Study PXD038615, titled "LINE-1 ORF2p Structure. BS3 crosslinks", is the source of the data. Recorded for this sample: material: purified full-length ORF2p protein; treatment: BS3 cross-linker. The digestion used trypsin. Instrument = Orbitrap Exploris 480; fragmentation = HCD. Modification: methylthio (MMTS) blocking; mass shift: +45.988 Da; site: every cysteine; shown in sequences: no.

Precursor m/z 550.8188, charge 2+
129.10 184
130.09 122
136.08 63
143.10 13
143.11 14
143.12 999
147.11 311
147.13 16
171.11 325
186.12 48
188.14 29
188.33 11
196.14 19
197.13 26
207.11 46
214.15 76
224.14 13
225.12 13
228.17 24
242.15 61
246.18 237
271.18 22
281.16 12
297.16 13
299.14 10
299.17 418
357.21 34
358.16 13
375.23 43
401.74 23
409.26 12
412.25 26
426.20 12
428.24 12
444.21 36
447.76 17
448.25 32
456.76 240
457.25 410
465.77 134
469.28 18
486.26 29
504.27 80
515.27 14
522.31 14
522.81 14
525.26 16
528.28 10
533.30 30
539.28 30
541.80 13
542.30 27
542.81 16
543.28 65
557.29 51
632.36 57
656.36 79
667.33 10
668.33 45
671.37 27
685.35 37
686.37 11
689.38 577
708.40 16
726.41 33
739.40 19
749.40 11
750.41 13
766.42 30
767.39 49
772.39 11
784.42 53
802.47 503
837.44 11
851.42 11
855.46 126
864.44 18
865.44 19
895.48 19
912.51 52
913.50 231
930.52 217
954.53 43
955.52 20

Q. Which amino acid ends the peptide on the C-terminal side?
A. K (lysine).

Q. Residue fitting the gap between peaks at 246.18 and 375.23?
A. Taking the difference yields 129.05, in agreement with glutamate (E), residue mass 129.04.

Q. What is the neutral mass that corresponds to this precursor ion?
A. First m/z − 1.00728, then × 2: 1099.623 Da.

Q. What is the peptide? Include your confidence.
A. GIQLGKEEVK
Probability correct: 99%

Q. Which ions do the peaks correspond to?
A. 129.10: y1-H2O; 130.09: y1-NH3; 143.12: a2; 147.11: y1; 171.11: b2; 186.12: GK internal; 214.15: IQ-CO internal; 228.17: y2-H2O; 242.15: IQ internal; 246.18: y2; 271.18: a3; 281.16: b3-H2O; 299.17: b3; 357.21: y3-H2O; 358.16: EEV internal; 375.23: y3; 401.74: y7(2+); 412.25: b4; 444.21: GKEE internal; 456.76: y8-H2O(2+); 457.25: y8-NH3(2+); 465.77: y8(2+); 469.28: b5; 486.26: y4-H2O; 504.27: y4; 522.31: y9(2+); 522.81: y9(2+) isotope; 542.30: precursor-NH3(2+); 632.36: y5; 671.37: y6-H2O; 689.38: y6; 708.40: b7-H2O; 726.41: b7; 802.47: y7; 837.44: b8-H2O; 855.46: b8; 912.51: y8-H2O; 913.50: y8-NH3; 930.52: y8; 954.53: b9